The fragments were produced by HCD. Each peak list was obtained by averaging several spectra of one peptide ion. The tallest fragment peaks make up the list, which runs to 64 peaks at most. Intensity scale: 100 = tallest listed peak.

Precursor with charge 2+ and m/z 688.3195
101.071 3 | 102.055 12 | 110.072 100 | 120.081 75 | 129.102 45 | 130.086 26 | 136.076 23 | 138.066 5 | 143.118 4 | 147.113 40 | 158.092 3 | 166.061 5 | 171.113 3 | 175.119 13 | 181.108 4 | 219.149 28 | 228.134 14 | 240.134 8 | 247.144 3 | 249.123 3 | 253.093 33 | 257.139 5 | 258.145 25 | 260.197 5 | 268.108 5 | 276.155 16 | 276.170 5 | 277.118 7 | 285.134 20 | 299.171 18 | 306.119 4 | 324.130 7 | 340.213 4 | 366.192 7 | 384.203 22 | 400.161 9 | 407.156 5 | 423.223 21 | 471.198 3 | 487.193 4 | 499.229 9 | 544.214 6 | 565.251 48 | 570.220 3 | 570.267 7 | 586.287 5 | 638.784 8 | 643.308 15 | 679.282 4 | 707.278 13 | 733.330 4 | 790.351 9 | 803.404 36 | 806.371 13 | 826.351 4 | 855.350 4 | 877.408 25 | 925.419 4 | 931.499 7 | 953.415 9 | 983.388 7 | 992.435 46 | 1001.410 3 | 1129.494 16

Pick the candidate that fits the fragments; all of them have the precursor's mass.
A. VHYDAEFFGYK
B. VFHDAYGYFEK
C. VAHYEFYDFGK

Answer: B
Matched ions (b and y): 4 for A, 18 for B and 3 for C.

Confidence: 0.99
Assigned peaks: 147.113 (y1); 276.155 (y2); 423.223 (y3); 586.287 (y4); 643.308 (y5); 806.371 (y6); 877.408 (y7); 992.435 (y8); 1129.494 (y9); 565.251 (y9++); 638.784 (y10++); 247.144 (b2); 384.203 (b3); 499.229 (b4); 570.267 (b5); 733.330 (b6); 790.351 (b7); 953.415 (b8); 129.102 (y1-H2O); 130.086 (y1-NH3); 258.145 (y2-H2O); 366.192 (b3-H2O); 219.149 (a2); 925.419 (a8); 249.123 (internal FE-CO); 253.093 (internal HD); 257.139 (internal FH-CO); 277.118 (internal FE); 285.134 (internal FH); 324.130 (internal HDA); 400.161 (internal FHD); 407.156 (internal DAYG); 471.198 (internal FHDA); 487.193 (internal HDAY); 102.055 (imm(E)); 110.072 (imm(H)); 120.081 (imm(F)); 136.076 (imm(Y))